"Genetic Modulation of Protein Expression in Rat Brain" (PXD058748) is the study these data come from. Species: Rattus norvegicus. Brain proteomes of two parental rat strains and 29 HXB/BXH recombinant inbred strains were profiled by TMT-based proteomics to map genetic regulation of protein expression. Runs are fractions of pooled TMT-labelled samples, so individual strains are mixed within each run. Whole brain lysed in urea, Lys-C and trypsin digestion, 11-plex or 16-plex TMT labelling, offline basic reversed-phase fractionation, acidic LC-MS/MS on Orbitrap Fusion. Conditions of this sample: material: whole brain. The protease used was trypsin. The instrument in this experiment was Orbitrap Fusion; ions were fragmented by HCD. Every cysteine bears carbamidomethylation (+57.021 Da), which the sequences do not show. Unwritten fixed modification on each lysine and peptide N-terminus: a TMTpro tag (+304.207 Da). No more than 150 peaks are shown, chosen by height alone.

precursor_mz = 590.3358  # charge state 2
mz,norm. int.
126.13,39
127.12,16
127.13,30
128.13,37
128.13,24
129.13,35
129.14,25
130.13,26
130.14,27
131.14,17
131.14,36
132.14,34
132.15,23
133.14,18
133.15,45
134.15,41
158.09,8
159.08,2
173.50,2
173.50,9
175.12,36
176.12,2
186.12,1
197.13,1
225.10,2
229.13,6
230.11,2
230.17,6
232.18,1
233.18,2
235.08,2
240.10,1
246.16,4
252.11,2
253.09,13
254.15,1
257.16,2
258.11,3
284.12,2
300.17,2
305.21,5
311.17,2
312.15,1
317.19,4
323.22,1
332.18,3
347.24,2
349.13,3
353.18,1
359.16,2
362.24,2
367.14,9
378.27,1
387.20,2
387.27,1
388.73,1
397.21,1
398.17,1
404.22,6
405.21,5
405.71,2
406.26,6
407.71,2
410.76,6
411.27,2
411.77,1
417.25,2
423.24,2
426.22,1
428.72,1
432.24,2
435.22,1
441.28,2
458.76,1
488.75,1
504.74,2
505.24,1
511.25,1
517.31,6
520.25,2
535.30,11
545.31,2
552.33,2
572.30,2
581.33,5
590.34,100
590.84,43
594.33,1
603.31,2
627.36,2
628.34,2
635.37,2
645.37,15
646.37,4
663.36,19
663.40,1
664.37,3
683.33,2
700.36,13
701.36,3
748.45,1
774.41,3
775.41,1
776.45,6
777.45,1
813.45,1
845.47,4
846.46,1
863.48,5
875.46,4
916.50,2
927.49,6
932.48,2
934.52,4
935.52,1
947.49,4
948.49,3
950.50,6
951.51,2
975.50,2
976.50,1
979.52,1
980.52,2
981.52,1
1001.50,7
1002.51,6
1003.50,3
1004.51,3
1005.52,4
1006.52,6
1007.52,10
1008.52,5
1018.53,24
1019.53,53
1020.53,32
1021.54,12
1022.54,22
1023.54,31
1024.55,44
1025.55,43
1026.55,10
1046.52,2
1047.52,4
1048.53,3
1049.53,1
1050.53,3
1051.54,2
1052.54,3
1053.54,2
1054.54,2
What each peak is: y1+ (175.12), y2+ (246.16), y3+ (317.19), y4+ (404.22), y5+ (517.31), y6+ (645.37), y7+ (774.41), b1+ (406.26), b2+ (535.30), b3+ (663.36), b4+ (776.45), b5+ (863.48), b6+ (934.52), y1-NH3+ (158.09), y2-NH3+ (229.13), y3-NH3+ (300.17), y4-NH3+ (387.20), y6-H2O+ (627.36), y6-NH3+ (628.34), b5-H2O+ (845.47), b6-H2O+ (916.50), a1+ (378.27), a3+ (635.37), a4+ (748.45), precursor-H2O++ (581.33), precursor++ (590.34), internal SAA (230.11), tag ion (305.21), reporter ion (126.13), reporter ion (127.12), reporter ion (127.13), reporter ion (128.13), reporter ion (128.13), reporter ion (129.13), reporter ion (129.14), reporter ion (130.13), reporter ion (130.14), reporter ion (131.14), reporter ion (131.14), reporter ion (132.14), reporter ion (132.15), reporter ion (133.14), reporter ion (133.15), reporter ion (134.15), y1+ iso1 (176.12), precursor++ iso1 (590.84), y6+ iso1 (646.37), b3+ iso1 (664.37), y7+ iso1 (775.41), b4+ iso1 (777.45), b5-H2O+ iso1 (846.46), b6+ iso1 (935.52)
Candidate: TEQLSAAR 0.99
Mods: only the fixed ones
Formula: C43[13C]7H87N13[15N]2O17
Calculated monoisotopic mass: 1178.6580 Da
Intensity explained: 61%
Cleavages seen: 7 of 7
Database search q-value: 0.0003
Neutral mass: 1178.657 Da